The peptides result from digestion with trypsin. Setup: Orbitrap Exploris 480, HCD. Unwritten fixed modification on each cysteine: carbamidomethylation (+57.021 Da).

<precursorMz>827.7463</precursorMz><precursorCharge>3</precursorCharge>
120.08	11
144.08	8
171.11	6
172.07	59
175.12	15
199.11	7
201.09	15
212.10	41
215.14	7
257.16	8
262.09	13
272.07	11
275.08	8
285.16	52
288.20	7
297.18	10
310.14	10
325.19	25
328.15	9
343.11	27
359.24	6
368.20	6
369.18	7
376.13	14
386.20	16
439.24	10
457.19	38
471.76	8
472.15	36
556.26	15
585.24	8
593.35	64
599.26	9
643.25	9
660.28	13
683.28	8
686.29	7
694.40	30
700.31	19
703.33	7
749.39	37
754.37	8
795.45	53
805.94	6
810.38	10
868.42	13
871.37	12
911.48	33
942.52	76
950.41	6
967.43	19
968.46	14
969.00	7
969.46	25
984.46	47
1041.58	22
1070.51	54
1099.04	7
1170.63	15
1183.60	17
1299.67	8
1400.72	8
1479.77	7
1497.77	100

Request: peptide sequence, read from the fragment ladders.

A neutral mass of 2480.217 Da follows from the precursor at m/z 827.7463 with charge 3+.

y series | from C-terminus | start H2O + H+ (19.018):
y1 175.12: +156.10 = R
y2 288.20: +113.08 = L/I
y3 359.24: +71.04 = A
y5 593.35: +234.11 = a gap, perhaps A + Y, or F + S, or H + P
y6 694.40: +101.05 = T
y7 795.45: +101.05 = T
y8 942.52: +147.07 = F
y9 1041.58: +99.06 = V
y10 1170.63: +129.05 = E
y11 1299.67: +129.04 = E
y12 1400.72: +101.05 = T
y13 1497.77: +97.05 = P
Delta (MH+ - last y): 983.45 = a gap of unknown composition

b series, reading in from the N-terminus, initial value a proton (1.007):
b2 172.07: +171.06 = a gap, perhaps G + N
b3 285.16: +113.09 = L/I
b4 386.20: +101.04 = T
b6 660.28: +274.08 = a gap, perhaps C(+57.02) + N
b8 871.37: +211.09 = a gap, perhaps N + P
b9 984.46: +113.09 = L/I

That gives [gap 171.06]LT[gap 274.08][gap 211.09]LPTEEVFTT[gap 234.11]ALR; these steps do not settle the rest. Read L as L or I.

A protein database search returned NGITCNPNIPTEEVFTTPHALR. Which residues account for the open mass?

The gap of 171.06 is NG, calculated 171.064.
The gap of 274.08 is C[+57.0215]N, calculated 274.074.
The gap of 211.09 is PN, calculated 211.096.
The gap of 234.11 is PH, calculated 234.112.
Whole peptide: calculated 2480.212 Da, measured 2480.217.

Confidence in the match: 0.99
Peak labels:
imm F	120.08
a(2)	144.08
int GI	171.11
b(2)	172.07
y(1)	175.12
int PT	199.11
int NP	212.10
int IT	215.14
a(3)	257.16
int TC	262.09
int CN	275.08
b(3)	285.16
y(2)	288.20
y(5)^2	297.18
int PTE-H2O	310.14
int PNI	325.19
int PTE	328.15
y(3)	359.24
b(4)-H2O	368.20
b(4)-NH3	369.18
int TCN	376.13
b(4)	386.20
int PTEE	457.19
y(8)^2	471.76
int PTEEV	556.26
y(5)	593.35
b(6)-NH3	643.25
b(6)	660.28
y(6)	694.40
int PTEEVF	703.33
y(13)^2	749.39
y(7)	795.45
y(14)^2	805.94
b(8)	871.37
y(16)^2	911.48
y(8)	942.52
b(9)-NH3	967.43
b(9)	984.46
y(9)	1041.58
y(19)^2	1099.04
y(10)	1170.63
y(11)	1299.67
y(12)	1400.72
y(13)-H2O	1479.77
y(13)	1497.77